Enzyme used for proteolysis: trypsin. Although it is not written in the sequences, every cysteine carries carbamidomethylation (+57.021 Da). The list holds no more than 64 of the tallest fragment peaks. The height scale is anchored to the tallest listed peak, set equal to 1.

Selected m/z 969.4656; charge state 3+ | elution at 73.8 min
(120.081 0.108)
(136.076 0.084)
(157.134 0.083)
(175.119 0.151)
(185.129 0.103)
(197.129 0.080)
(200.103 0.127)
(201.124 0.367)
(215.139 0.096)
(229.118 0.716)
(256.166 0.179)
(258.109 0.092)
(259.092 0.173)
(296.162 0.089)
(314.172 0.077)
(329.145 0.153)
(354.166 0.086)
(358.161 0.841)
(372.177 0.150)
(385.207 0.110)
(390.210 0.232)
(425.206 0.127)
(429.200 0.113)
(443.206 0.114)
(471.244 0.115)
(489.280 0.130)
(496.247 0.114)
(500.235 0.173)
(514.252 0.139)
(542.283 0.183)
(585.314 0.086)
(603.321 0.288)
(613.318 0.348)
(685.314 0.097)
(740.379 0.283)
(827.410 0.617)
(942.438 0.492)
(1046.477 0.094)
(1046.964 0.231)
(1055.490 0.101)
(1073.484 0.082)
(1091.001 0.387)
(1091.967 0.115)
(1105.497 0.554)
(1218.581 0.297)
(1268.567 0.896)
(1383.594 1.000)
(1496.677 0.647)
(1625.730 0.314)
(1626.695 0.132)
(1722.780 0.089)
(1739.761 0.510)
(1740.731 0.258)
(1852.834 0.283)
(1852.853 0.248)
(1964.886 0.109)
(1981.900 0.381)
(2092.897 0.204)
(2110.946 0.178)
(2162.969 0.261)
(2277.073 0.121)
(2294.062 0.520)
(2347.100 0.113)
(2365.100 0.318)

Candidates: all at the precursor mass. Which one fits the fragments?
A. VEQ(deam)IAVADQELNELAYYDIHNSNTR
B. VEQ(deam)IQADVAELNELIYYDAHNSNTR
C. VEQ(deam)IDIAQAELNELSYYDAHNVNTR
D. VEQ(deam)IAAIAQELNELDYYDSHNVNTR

Select D (VEQ(deam)IAAIAQELNELDYYDSHNVNTR). For the b and y ions, the match counts are 9 for A, 6 for B, 9 for C and 25 for D.

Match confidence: almost certain
Interpreted peaks: 136.076: Imm-Y, 157.134: int IA-CO, 175.119: y1, 185.129: int IA, 200.103: int AQ, 201.124: a2, 229.118: b2, 256.166: int IAA, 258.109: int QE, 259.092: int EQ(deam), 314.172: int Q(deam)IA, 329.145: int AQE, 354.166: int EQ(deam)I-H2O, 358.161: b3, 372.177: int EQ(deam)I, 385.207: int Q(deam)IAA, 390.210: y3, 471.244: b4, 489.280: y4, 542.283: b5, 585.314: y5-H2O, 603.321: y5, 613.318: b6, 740.379: y6, 827.410: y7, 942.438: y8, 1046.477: y17-H2O²⁺, 1046.964: y17-NH3²⁺, 1055.490: y17²⁺, 1091.001: y18²⁺, 1105.497: y9, 1218.581: y21²⁺, 1268.567: y10, 1383.594: y11, 1496.677: y12, 1625.730: y13, 1739.761: y14, 1852.853: y15, 1964.886: y16-NH3, 1981.900: y16, 2092.897: y17-NH3, 2162.969: y18-H2O, 2294.062: y19, 2347.100: y20-H2O, 2365.100: y20